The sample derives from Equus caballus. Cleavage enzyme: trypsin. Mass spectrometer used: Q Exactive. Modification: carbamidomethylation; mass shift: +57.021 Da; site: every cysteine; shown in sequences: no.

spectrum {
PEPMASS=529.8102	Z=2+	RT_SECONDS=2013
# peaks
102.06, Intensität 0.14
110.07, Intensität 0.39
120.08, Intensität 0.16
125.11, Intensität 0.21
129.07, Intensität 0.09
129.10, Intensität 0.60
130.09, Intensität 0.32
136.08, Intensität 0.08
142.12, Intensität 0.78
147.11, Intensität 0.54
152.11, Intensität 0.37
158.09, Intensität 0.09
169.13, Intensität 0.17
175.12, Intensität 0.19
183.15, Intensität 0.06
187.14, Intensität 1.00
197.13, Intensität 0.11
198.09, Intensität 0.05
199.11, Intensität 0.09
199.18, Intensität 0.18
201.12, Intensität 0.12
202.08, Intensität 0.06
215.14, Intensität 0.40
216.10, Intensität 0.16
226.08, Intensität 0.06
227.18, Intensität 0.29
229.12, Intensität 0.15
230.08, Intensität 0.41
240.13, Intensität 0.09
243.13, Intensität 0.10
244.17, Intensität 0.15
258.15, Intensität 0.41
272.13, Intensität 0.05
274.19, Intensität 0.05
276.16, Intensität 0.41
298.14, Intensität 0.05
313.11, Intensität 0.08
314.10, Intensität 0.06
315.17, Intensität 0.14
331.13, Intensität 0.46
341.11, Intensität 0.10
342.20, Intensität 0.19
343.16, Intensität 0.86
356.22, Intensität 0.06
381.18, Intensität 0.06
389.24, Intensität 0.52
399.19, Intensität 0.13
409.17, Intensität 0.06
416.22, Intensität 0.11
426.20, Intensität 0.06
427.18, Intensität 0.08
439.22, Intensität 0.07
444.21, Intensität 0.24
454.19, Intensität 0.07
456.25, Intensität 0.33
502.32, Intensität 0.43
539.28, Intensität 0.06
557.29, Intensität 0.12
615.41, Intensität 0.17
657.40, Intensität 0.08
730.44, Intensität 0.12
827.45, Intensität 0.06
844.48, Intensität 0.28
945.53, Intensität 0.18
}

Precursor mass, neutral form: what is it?
Taking the proton mass 1.00728 off the m/z and then multiplying by 2 gives 1057.606 Da.

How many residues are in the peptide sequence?
Residues: 9.

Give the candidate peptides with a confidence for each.
LTNDILLEK
Confidence: 99%
Next best: none

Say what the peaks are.
102.06	immonium E
129.10	y1-H2O
130.09	y1-NH3
147.11	y1
187.14	a2
197.13	b2-H2O
198.09	int. TN-H2O
199.18	int. IL-CO
201.12	int. DI-CO
202.08	int. ND-CO
215.14	b2
216.10	int. TN
227.18	int. IL
229.12	int. DI
230.08	int. ND
243.13	int. LE
258.15	y2-H2O
276.16	y2
313.11	int. TND-H2O
331.13	int. TND
342.20	int. DIL
343.16	int. NDI
356.22	int. LLE
389.24	y3
416.22	a4
426.20	b4-H2O
427.18	b4-NH3
444.21	b4
456.25	int. NDIL
502.32	y4
539.28	b5-H2O
557.29	b5
615.41	y5
730.44	y6
827.45	y7-NH3
844.48	y7
945.53	y8

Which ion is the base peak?
m/z 187.14 represents a2, namely the first 2 residues (LT), charge 1+, minus CO.